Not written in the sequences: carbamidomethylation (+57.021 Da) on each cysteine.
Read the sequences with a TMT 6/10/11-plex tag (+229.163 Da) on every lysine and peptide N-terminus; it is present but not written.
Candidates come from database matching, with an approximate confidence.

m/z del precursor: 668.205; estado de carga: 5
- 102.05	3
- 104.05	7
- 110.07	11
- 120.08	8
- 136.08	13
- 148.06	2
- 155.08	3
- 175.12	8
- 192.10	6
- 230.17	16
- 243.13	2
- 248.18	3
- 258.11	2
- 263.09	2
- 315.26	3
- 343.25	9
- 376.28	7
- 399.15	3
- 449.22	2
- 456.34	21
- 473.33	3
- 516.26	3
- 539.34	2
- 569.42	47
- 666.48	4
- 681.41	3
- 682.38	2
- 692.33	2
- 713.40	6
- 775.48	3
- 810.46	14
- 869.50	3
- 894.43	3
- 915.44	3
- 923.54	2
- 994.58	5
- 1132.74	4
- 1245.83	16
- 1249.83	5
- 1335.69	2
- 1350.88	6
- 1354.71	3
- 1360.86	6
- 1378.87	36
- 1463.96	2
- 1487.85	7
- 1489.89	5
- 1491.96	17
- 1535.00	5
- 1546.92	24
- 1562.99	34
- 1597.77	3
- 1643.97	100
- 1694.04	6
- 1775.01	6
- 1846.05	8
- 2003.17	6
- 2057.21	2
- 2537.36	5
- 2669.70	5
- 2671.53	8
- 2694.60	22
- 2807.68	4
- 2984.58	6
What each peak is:
175.12 → y1
775.48 → y6
1132.74 → y7
1245.83 → y8
1360.86 → y9
1489.89 → y10
1546.92 → y11
1643.97 → y12
1775.01 → y13
1846.05 → y14
2671.53 → y19
343.25 → b1
456.34 → b2
569.42 → b3
666.48 → b4
1249.83 → b7
1378.87 → b8
1491.96 → b9
1562.99 → b10
1694.04 → b11
315.26 → a1
1350.88 → a8
1463.96 → a9
1535.00 → a10
155.08 → internal PG
243.13 → internal EL
399.15 → internal PGED
681.41 → internal PPEK
713.40 → internal PEKE
810.46 → internal PPEKE
869.50 → internal PGEDLK
923.54 → internal PPEKEL
102.05 → Imm-E
104.05 → Imm-M
120.08 → Imm-F
230.17 → tag ion
Top hit: IILPPEKELAMPGEDLKFNLILR
Confidence: high, 99%
PTMs: only the fixed ones | Theoretical neutral mass: 3335.9863 Da | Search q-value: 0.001 | Source protein: Elongation factor Tu, mitochondrial (TUFM, P49411) | Protein's organism: Homo sapiens | Neutral mass: 3335.989 Da

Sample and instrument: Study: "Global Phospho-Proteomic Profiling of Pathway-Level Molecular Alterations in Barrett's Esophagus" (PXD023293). Origin (species): Homo sapiens. The sample: material: esophageal biopsy; multiplexed: Barrett's esophagus, paired adjacent normal and non-Barrett's control biopsies. For digestion, trypsin was used. Measurements were performed with Q Exactive HF-X as the instrument. Where isotope peaks gave a fragment's charge, it was converted to its singly charged m/z.